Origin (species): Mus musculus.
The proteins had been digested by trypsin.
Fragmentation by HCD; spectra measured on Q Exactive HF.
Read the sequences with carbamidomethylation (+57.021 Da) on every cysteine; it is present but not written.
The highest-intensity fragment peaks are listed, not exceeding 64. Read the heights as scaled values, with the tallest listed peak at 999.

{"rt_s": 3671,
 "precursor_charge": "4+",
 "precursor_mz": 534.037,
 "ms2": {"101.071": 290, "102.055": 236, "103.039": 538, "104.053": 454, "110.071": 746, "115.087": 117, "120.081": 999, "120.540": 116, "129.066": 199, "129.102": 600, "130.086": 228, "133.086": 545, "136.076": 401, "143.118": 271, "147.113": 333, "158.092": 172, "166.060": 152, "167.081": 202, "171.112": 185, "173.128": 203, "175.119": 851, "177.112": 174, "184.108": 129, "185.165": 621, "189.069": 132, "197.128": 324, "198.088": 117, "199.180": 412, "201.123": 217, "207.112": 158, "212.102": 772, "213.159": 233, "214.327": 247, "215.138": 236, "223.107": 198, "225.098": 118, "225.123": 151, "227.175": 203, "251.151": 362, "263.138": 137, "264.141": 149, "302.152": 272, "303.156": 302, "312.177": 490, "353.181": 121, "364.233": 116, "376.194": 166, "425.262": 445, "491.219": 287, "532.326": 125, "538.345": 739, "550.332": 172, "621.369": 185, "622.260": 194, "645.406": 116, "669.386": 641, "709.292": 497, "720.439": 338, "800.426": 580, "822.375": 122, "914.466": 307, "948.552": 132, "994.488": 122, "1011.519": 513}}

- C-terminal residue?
  That is arginine (R).

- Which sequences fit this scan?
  {"VLIHSLGLDSSPNMMLLHR": "99%"}

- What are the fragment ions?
  175.119 is y1, 110.071 is immonium H, 538.345 is y4, 669.386 is y5, 185.165 is a2, 800.426 is y6, 1011.519 is y8, 312.177 is y2, 104.053 is immonium M, 425.262 is y3, 720.439 is b7, 914.466 is y7, 213.159 is b2, 550.332 is b5, 158.092 is y1-17, 948.552 is b9, 532.326 is b5-18, 994.488 is y8-17, 364.233 is int LIH, 645.406 is b6-18

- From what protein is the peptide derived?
  WD repeat domain 36 (Wdr36, Q3TAQ9), residues 520 to 538.

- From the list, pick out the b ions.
  b2, b5, b7 and b9.

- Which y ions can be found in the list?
  y1, y2, y3, y4, y5, y6, y7 and y8.

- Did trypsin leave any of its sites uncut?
  There are none.